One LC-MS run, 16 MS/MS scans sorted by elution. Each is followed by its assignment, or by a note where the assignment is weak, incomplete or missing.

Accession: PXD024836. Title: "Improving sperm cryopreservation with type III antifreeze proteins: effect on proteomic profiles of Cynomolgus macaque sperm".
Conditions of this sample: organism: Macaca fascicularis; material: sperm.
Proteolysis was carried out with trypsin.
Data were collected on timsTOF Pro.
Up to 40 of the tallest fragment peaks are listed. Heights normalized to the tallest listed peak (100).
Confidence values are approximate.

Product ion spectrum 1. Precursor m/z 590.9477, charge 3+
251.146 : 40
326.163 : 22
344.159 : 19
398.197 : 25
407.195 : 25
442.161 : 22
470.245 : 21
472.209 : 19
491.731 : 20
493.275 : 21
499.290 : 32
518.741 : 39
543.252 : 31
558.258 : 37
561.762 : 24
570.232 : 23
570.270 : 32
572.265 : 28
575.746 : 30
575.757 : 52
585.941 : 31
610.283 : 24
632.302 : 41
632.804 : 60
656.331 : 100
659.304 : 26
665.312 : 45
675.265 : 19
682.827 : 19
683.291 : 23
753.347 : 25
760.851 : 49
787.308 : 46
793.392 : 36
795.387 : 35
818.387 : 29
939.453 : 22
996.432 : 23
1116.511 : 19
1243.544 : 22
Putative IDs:
#1 HLLYEHQN[+0.9840]NLTEMK - moderate, 70%
#2 HLLYEHQ[+0.9840]NNLTEMK - very low, 25%
Same sequence; the site is what is uncertain.
Ion assignments under the best match:
b5 656.331
b10++ isotope 632.804
b9++ 575.757
y12++ 760.851
b10++ 632.302
b2 251.146
b8++ 518.741
y9++ 558.258
b6 793.392
int(LYEH) 543.252
y3 407.195
b11++ 682.827

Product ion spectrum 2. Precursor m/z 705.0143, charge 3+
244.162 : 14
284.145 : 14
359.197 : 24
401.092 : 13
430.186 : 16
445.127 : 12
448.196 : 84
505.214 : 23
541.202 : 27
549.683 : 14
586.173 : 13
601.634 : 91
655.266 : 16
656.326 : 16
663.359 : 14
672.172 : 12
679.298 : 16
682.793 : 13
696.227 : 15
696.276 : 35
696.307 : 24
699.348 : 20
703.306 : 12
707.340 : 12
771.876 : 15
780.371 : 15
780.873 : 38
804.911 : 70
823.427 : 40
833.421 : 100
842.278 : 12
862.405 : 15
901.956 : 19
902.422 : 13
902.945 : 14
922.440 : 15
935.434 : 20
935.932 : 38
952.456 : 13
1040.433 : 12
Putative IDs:
#1 FYHGPGNLGIRPDQTSEPK - low, 60%
#2 none of these - low, 40%
Ion assignments:
y16++ 833.421
y17+++ 601.634
b3 448.196
y15++ 804.911
b17++ isotope 935.932
b4 505.214
b17++ 935.434
y17++ 901.956
b3-H2O 430.186
b16-NH3++ 862.405
y2 244.162

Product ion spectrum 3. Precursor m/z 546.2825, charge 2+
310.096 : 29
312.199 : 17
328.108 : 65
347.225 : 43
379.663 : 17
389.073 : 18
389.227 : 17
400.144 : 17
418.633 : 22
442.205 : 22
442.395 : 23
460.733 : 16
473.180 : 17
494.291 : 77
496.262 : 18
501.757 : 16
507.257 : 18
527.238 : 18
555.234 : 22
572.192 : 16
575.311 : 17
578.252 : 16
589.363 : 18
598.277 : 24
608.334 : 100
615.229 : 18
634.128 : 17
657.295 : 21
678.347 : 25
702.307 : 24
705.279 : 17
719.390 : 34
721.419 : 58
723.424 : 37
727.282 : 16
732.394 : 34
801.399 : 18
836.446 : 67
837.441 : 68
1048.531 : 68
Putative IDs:
#1 AT[-18.0106]TDLNFSLK - low, 45%
#2 ATT[-18.0106]DLNFSLK - low, 45%
Same sequence; the site is what is uncertain.
Ion assignments under the best match:
y5 608.334
y4 494.291
y7 836.446
y6 721.419
y3 347.225
b6 598.277
y9-H2O++ 501.757
y8-NH3++ 460.733

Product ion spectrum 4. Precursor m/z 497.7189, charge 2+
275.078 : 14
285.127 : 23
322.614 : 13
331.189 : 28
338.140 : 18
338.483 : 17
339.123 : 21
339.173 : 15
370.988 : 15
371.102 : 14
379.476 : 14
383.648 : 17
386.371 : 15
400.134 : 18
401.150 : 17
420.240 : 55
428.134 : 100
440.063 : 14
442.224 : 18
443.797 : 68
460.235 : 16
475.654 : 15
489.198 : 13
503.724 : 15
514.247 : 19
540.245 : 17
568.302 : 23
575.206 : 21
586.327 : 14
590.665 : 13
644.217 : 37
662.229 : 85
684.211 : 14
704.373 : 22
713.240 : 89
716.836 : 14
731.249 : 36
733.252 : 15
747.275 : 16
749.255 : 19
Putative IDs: unassigned

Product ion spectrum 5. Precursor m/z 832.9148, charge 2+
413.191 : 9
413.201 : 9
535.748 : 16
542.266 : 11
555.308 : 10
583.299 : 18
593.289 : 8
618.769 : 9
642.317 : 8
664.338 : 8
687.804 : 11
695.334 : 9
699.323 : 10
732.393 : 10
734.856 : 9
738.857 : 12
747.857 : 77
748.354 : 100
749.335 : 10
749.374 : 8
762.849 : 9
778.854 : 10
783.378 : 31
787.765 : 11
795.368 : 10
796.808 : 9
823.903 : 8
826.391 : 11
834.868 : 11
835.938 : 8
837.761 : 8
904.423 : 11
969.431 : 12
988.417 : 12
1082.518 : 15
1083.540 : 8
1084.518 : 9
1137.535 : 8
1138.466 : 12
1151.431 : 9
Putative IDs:
#1 VAPDTVIHC[+57.0215]EGEPIK - moderate, 75%
#2 none of these - very low, 25%
Ion assignments:
y13++ isotope 748.354
y13++ 747.857
y14++ 783.378
b6 583.299
y9 1082.518
y8 969.431
y13-H2O++ 738.857
y12++ 699.323
a6 555.308
int(PDTV) 413.201
p-H2O++ 823.903

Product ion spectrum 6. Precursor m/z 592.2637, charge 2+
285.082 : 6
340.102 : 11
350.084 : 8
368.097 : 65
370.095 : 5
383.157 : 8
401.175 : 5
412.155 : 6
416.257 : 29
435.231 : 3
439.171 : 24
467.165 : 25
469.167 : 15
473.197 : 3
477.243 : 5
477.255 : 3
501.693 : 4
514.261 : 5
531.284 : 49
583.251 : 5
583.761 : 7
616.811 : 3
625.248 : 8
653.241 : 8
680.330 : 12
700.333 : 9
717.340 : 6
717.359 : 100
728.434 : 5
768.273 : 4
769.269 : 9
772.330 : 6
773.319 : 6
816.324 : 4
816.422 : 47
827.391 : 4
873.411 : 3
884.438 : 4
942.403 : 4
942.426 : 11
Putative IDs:
#1 C[+39.9949]SHVWDIAGR - moderate, 75%
#2 none of these - very low, 25%
Ion assignments:
y6 717.359
b3 368.097
y5 531.284
y7 816.422
y4 416.257
b4 467.165
a4 439.171
a3 340.102
y6-NH3 700.333
a5 625.248
b3-H2O 350.084
b5 653.241
p-H2O++ 583.251
y8++ 477.243
y5-NH3 514.261
int(VWD) 401.175
b6 768.273

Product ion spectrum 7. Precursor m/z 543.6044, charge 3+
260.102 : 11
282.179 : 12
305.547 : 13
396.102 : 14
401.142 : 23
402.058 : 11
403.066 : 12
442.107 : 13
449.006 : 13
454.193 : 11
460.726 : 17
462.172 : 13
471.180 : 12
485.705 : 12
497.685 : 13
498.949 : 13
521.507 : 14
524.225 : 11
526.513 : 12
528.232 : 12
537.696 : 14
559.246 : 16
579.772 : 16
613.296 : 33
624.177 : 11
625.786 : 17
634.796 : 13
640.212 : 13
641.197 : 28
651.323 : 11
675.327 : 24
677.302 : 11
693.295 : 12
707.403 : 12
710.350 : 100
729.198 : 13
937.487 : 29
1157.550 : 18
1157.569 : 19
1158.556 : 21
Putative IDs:
#1 PVFQGYNLPHATER - moderate, 65%
#2 none of these - very low, 35%
Ion assignments:
y6 710.350
y5 613.296
y8 937.487
b6-NH3 675.327
y10 1157.569
y8-NH3++ 460.726
y11-NH3++ 634.796

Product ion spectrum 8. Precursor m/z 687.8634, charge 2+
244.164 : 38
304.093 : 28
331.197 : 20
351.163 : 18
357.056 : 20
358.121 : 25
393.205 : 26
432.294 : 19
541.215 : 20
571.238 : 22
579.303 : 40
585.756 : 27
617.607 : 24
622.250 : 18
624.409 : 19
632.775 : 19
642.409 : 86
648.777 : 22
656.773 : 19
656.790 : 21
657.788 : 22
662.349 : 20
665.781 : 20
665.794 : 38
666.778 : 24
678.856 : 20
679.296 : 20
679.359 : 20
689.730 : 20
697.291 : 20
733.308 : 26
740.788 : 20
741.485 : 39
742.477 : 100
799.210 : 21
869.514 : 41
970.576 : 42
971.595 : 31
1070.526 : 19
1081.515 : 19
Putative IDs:
#1 DMGTTQVPLATLK - moderate, 70%
#2 none of these - very low, 30%
Ion assignments:
y6 642.409
y9 970.576
y7 741.485
b3 304.093
b7 733.308
p-NH3++ 679.359
p-H2O++ 678.856
y6-H2O 624.409

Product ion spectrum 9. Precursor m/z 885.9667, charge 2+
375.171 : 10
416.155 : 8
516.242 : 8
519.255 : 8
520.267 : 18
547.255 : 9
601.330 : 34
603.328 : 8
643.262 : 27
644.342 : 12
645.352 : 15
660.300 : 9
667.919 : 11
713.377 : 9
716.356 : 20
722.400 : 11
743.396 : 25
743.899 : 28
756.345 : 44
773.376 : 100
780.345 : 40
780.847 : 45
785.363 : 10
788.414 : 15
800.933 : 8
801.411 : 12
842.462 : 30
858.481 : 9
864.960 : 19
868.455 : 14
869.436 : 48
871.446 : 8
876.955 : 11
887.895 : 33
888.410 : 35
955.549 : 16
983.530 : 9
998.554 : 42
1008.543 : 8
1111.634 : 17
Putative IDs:
#1 GLDPYNILPPK[+43.0058]GASGTK - low, 40%
#2 none of these - low, 60%
Ion assignments:
b7 773.376
b8-NH3 869.436
b7-NH3 756.345
y10 998.554
int(PYNIL) 601.330
y14++ isotope 743.899
b6-NH3 643.262
y14++ 743.396
y6 520.267
y11 1111.634
y8 788.414
b8-H2O 868.455
p-H2O++ 876.955
b6 660.300
b9 983.530
y15++ 800.933

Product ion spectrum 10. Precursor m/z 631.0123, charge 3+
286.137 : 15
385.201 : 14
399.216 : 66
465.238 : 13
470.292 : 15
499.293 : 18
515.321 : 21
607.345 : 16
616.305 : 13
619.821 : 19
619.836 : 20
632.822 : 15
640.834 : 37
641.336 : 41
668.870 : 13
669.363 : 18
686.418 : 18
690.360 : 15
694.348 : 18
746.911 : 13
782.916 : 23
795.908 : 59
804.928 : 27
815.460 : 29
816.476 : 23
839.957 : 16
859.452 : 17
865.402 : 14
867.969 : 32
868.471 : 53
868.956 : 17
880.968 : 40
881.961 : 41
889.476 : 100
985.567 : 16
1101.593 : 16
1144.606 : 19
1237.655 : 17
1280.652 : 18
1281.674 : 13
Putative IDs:
#1 IGIDLVHDNVEK[+43.0058]NLIR - low, 40%
#2 none of these - low, 60%
Ion assignments:
y15++ 889.476
b4 399.216
y13-NH3++ 795.908
y10++ isotope 641.336
y15-NH3++ 880.968
y10++ 640.834
y6 815.460
y4 515.321
y5 686.418
y10 1280.652
y11++ 690.360
int(GID) 286.137
int(DLVH) 465.238
y12++ 746.911

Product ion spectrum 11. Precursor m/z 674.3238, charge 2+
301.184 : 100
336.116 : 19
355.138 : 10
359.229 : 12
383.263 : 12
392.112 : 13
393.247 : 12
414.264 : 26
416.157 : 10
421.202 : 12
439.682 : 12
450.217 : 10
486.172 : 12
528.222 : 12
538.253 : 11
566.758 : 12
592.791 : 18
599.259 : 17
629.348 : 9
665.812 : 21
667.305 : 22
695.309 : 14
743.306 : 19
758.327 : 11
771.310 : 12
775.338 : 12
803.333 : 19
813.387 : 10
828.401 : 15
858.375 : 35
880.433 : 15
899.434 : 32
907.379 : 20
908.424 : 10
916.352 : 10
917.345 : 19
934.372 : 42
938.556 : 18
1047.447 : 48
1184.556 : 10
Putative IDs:
#1 YGDLAN[-17.0265]WMIPGK - low, 40%
#2 none of these - low, 60%
Ion assignments:
y3 301.184
b9 1047.447
b8 934.372
y8 899.434
y4 414.264
p-NH3++ 665.812
b8-NH3 917.345
b3 336.116
b7 803.333
y11++ 592.791
y7 828.401
int(N[-17.0265]WMI) 528.222
a7 775.338
int(AN[-17.0265]WM) 486.172
y8++ 450.217
int(AN[-17.0265]W) 355.138
y11 1184.556
b8-H2O 916.352

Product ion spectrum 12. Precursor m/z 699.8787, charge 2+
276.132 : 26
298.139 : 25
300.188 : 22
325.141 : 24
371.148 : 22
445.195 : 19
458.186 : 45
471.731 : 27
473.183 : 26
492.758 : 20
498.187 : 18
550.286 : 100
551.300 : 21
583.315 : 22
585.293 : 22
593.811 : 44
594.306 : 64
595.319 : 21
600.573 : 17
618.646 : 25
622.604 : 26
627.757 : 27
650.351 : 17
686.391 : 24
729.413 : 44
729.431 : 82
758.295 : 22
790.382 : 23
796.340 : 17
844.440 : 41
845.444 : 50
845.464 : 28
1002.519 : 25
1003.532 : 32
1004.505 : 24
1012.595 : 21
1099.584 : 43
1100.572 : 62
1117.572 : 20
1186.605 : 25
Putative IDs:
#1 VLSPSADPMAGLLK - high, 85%
#2 none of these - very low, 15%
Chemical formula: C62H107N15O19S | Calculated monoisotopic mass: 1397.7588 Da | Precursor error: -11.4 ppm | Intensity explained: 35% | Bonds covered: 6 of 13 | Residues whose order the peaks leave open: S5-A6, P8-K14
Ion assignments:
y11++ 550.286
y7 729.431
y12++ 593.811
y11 1099.584
y8 844.440
y10 1002.519
y12 1186.605
b3 300.188
y12-NH3++ 585.293
y10-H2O++ 492.758
y13++ 650.351

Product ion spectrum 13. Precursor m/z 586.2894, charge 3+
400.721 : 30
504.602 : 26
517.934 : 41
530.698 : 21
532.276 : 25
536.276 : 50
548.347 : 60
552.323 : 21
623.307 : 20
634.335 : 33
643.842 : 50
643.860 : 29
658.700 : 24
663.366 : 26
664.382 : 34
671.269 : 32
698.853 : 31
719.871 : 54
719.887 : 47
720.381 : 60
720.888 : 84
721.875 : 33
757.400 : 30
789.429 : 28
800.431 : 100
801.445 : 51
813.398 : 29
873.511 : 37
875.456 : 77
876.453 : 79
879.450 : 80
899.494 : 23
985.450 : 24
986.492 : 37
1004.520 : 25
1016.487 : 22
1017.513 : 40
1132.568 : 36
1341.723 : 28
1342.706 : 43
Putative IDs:
#1 MGGPETLGDVHDFLLR - high, 90%
Chemical formula: C77H121N21O24S | Calculated monoisotopic mass: 1755.8614 Da | Precursor error: -8.5 ppm | Intensity explained: 24% | Bonds covered: 6 of 15 | Residues whose order the peaks leave open: G2-L7, G8-D9, F13-R16
Ion assignments:
y6 800.431
y4 548.347
y9++ 536.276
y11-H2O++ 634.335
y12-H2O++ 698.853
y6++ 400.721
y15++ 813.398
y5 663.366
y7 899.494

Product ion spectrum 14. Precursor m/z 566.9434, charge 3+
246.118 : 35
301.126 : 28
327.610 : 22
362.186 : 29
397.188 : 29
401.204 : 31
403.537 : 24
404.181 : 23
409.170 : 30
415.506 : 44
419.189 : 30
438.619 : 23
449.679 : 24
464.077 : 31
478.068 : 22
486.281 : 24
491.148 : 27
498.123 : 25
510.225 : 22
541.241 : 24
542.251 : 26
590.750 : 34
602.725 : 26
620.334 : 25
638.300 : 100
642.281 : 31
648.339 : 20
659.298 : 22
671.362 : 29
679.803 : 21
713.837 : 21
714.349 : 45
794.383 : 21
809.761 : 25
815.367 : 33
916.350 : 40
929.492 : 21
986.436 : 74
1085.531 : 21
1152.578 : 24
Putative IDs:
#1 LSWNLVNSFPHHTF - moderate, 70%
#2 none of these - very low, 30%
Ion assignments:
y5 638.300
y8 986.436
y4 541.241
y9 1085.531
b11++ 648.339

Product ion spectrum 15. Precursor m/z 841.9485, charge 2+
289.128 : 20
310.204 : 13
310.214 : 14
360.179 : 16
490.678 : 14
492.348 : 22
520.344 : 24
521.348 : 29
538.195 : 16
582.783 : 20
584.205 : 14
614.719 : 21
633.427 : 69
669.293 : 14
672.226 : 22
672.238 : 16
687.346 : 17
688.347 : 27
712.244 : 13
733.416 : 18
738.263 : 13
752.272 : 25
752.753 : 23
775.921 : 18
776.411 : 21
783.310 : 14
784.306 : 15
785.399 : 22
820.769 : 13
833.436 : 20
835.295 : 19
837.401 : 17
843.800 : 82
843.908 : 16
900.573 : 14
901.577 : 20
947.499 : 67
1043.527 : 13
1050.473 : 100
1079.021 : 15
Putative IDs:
#1 IPVPILPGLPMNNHGN - moderate, 80%
#2 none of these - very low, 20%
Ion assignments:
y10 1050.473
b6 633.427
b5 520.344
y15++ 785.399
a5 492.348
p-NH3++ 833.436
b15++ 775.921
y13++ 687.346
y5-NH3 538.195
y7 isotope 784.306
b9 900.573
y7 783.310
b3 310.214

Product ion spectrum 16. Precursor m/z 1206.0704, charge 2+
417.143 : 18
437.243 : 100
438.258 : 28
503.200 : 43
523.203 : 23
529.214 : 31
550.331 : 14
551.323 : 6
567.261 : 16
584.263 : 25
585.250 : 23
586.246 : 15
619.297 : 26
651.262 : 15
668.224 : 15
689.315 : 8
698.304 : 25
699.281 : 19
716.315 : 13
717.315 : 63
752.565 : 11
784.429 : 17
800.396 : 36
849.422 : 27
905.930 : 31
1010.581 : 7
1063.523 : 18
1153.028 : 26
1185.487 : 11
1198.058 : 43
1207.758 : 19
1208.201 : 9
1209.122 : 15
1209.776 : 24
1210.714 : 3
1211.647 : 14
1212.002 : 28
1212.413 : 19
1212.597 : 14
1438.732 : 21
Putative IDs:
#1 ATENSVNPC[+57.0215]PDDTLISFLPLAH - high, 90%
Chemical formula: C105H163N27O36S | Calculated monoisotopic mass: 2410.1475 Da | Precursor error: -8.8 ppm | Intensity explained: 35% | Bonds covered: 8 of 21 | Residues whose order the peaks leave open: A1-S5, V6-N7, P8-C9, P10-D11, D12-T13, S16-F17, P19-H22
Ion assignments:
y4 437.243
b5 503.200
b7-H2O 698.304
b6-H2O 584.263
b6-NH3 585.250
y13 1438.732
b7-NH3 699.281
y7 784.429
y5 550.331
b7 716.315
b11 1185.487
y9 1010.581